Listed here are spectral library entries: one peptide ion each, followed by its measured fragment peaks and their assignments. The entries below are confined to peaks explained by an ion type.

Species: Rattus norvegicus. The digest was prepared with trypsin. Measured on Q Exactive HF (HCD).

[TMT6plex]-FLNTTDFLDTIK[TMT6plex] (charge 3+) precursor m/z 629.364
| 120.081 | 999 | imm(F),
| 201.124 | 25 | internal LD-CO,
| 217.081 | 88 | internal TD,
| 229.119 | 49 | internal LD,
| 230.171 | 231 | intact tag,
| 235.108 | 67 | internal DF-CO,
| 263.103 | 33 | internal DF,
| 364.151 | 23 | internal TDF,
| 376.190 | 43 | internal DFL,
| 376.276 | 968 | y_1+,
| 377.234 | 39 | b_1+,
| 489.361 | 394 | y_2+,
| 490.324 | 104 | b_2+,
| 572.390 | 27 | y_3-H2O+,
| 590.409 | 337 | y_3+,
| 604.367 | 166 | b_3+,
| 687.422 | 244 | y_4-H2O+,
| 705.432 | 601 | y_4+,
| 800.503 | 79 | y_5-H2O+,
| 806.455 | 77 | b_5+,
| 818.516 | 55 | y_5+,
| 903.466 | 34 | b_6-H2O+,
| 904.471 | 42 | b_6-NH3+,
| 921.491 | 753 | b_6+,
| 1040.560 | 57 | a_7+,
| 1068.557 | 257 | b_7+,
| 1181.637 | 33 | b_8+
Reliability: secure

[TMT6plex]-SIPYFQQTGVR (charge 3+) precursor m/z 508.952
| 101.072 | 91 | imm(Q),
| 112.087 | 46 | imm(R-NH3),
| 120.081 | 999 | imm(F),
| 136.076 | 46 | imm(Y),
| 158.093 | 94 | y_1-NH3+,
| 175.119 | 503 | y_1+,
| 230.171 | 218 | intact tag,
| 317.203 | 75 | b_1+,
| 331.210 | 89 | y_3+,
| 335.686 | 34 | y_6-H2O++,
| 374.206 | 144 | internal IPY,
| 402.289 | 58 | a_2+,
| 412.273 | 25 | b_2-H2O+,
| 430.287 | 606 | b_2+,
| 432.256 | 159 | y_4+,
| 527.343 | 43 | b_3+,
| 542.301 | 42 | y_5-H2O+,
| 543.290 | 56 | y_5-NH3+,
| 560.315 | 227 | y_5+,
| 662.409 | 116 | a_4+,
| 670.360 | 32 | y_6-H2O+,
| 671.348 | 123 | y_6-NH3+,
| 688.373 | 230 | y_6+,
| 690.404 | 460 | b_4+,
| 765.361 | 38 | internal PYFQQT,
| 809.475 | 33 | a_5+,
| 835.445 | 90 | y_7+,
| 837.471 | 76 | b_5+
Reliability: secure